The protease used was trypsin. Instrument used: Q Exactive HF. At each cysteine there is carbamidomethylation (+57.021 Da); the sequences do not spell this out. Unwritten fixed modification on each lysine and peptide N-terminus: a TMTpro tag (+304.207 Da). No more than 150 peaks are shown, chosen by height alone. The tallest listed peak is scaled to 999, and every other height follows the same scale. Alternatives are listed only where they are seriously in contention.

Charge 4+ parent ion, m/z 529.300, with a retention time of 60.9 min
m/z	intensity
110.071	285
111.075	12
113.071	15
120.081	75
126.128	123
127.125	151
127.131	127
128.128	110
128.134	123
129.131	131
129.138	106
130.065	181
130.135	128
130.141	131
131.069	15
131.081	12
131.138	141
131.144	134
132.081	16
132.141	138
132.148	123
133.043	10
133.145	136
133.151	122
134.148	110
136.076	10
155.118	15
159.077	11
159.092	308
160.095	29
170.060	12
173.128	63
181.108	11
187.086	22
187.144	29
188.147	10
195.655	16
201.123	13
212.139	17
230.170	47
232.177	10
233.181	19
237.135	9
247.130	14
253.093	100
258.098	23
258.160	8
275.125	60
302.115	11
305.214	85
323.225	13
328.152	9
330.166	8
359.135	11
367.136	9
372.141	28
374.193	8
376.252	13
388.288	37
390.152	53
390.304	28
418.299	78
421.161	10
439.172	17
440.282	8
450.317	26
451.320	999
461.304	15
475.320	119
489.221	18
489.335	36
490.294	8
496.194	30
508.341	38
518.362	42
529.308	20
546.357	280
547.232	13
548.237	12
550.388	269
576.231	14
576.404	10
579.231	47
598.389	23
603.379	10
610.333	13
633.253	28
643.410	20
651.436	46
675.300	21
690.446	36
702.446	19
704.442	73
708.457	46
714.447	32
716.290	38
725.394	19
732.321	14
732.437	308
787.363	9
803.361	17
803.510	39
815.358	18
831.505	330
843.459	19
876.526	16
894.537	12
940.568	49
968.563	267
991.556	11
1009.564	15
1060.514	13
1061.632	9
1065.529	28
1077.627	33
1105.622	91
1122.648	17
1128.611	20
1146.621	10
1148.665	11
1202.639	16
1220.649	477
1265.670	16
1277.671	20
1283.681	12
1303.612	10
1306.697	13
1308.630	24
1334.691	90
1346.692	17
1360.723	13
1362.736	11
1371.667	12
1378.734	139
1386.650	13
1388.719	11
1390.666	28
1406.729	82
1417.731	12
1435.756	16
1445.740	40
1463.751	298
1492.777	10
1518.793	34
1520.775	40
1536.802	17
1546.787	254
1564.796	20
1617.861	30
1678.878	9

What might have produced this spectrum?
IGAWVHHDWGTVK 99%

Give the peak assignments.
imm. H = 110.07, imm. H M+1 = 111.08, reporter ion = 126.13, reporter ion = 127.13, reporter ion = 127.13, reporter ion = 128.13, reporter ion = 128.13, reporter ion = 129.13, reporter ion = 129.14, reporter ion = 130.14, reporter ion = 130.14, int. GT-CO = 131.08, reporter ion = 131.14, reporter ion = 131.14, reporter ion = 132.14, reporter ion = 132.15, reporter ion = 133.15, reporter ion = 133.15, reporter ion = 134.15, int. GT = 159.08, imm. W = 159.09, imm. W M+1 = 160.10, int. TV-CO = 173.13, int. TV = 201.12, int. VH = 237.14, int. HH-CO = 247.13, int. HD = 253.09, int. HH = 275.13, int. DW = 302.12, whole tag = 305.21, int. DWG = 359.14, int. VHH = 374.19, int. HHD = 390.15, a1 = 390.30, b1 = 418.30, int. HDW = 439.17, y1 = 451.32, b2 = 475.32, int. VHHD = 489.22, int. HDWG = 496.19, a3 = 518.36, b3 = 546.36, y2 = 550.39, int. HHDW = 576.23, y3 = 651.44, y4-H2O = 690.45, a4 = 704.44, y4 = 708.46, b4 = 732.44, a5 = 803.51, b5 = 831.51, y5-H2O = 876.53, y5 = 894.54, a6 = 940.57, b6 = 968.56, y6-H2O = 991.56, y6 = 1009.56, a7 = 1077.63, b7 = 1105.62, y7-H2O = 1128.61, y7 = 1146.62, b8-H2O = 1202.64, b8 = 1220.65, y8-H2O = 1265.67, y8 = 1283.68, a9 = 1378.73, b9-H2O = 1388.72, b9 = 1406.73, a10 = 1435.76, b10-H2O = 1445.74, b10 = 1463.75, a11 = 1536.80, b11-H2O = 1546.79, b11 = 1564.80, y12-H2O = 1678.88

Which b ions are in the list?
b1, b2, b3, b4, b5, b6, b7, b8, b9, b10 and b11.